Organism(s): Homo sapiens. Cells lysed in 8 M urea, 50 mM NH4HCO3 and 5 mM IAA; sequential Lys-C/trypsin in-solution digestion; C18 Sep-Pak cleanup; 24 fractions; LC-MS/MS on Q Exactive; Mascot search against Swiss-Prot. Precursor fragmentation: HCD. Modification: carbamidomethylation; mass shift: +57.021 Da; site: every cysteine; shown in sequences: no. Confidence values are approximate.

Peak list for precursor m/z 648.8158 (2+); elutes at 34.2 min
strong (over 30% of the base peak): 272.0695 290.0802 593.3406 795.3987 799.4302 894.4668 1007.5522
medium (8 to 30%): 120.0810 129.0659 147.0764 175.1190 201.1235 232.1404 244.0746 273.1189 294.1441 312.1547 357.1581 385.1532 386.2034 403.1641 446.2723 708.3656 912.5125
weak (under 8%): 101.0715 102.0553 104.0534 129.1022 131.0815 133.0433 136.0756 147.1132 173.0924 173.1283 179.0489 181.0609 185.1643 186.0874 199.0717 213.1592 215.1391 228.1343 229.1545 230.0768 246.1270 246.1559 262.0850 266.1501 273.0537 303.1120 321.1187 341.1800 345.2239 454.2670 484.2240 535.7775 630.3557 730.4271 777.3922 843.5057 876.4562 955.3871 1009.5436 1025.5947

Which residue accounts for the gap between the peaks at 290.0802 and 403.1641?
The step is 113.0839; leucine or isoleucine (L/I) has residue mass 113.0841 and matches it.

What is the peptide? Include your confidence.
ECIVSDFTIGR
Estimated probability: 0.99

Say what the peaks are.
175.1190: y1
232.1404: y2
345.2239: y3
446.2723: y4
593.3406: y5
708.3656: y6
795.3987: y7
894.4668: y8
1007.5522: y9
290.0802: b2
403.1641: b3
777.3922: y7-H2O
876.4562: y8-H2O
272.0695: b2-H2O
385.1532: b3-H2O
484.2240: b4-H2O
102.0553: a1
262.0850: a2
185.1643: int IV-CO
213.1592: int IV
215.1391: int TI
120.0810: F immonium
133.0433: C(cam) immonium

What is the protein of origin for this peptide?
Nuclear pore complex protein Nup98-Nup96 (NUP98, P52948), residues 759 to 769.